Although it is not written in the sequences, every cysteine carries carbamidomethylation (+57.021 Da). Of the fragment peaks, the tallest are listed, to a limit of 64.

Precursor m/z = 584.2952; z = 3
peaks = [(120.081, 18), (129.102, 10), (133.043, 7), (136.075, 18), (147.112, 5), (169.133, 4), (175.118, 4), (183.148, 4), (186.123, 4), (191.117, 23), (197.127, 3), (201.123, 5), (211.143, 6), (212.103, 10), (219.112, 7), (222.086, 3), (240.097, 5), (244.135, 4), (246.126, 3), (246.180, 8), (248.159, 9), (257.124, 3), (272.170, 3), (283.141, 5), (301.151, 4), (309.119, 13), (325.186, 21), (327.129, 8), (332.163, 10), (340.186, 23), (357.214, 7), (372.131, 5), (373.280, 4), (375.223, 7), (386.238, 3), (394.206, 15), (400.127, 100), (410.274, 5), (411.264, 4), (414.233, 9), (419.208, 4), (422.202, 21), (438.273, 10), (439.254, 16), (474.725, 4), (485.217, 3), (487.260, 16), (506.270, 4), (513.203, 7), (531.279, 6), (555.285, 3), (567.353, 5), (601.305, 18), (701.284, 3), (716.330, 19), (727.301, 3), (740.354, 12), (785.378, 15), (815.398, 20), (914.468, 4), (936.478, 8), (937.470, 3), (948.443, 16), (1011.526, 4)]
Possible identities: {"GKDIPNDPVVDNPNTR": "almost certain, 99%"}
PTMs: none
Theoretical neutral mass: 1749.8646 Da
Precursor error: -0.5 ppm
Intensity explained: 28%
Backbone bonds with an ion: 10 of 15
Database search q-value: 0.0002
Precursor neutral mass: 1749.864 Da
Peak annotations: {"175.118": "y1", "186.123": "b2", "244.135": "y4++", "283.141": "b3-H2O", "301.151": "b3", "325.186": "internal IPN", "327.129": "internal PND", "357.214": "internal KDI", "386.238": "a4", "414.233": "b4", "419.208": "b8++", "487.260": "y4", "506.270": "y9++", "601.305": "y5", "716.330": "y6", "740.354": "b7", "815.398": "y7", "914.468": "y8", "936.478": "b9", "1011.526": "y9"}

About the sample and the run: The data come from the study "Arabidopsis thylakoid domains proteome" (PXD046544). Species of origin: Arabidopsis thaliana. Proteins were cut into peptides with trypsin. Mass spectrometer Q Exactive, fragmentation HCD.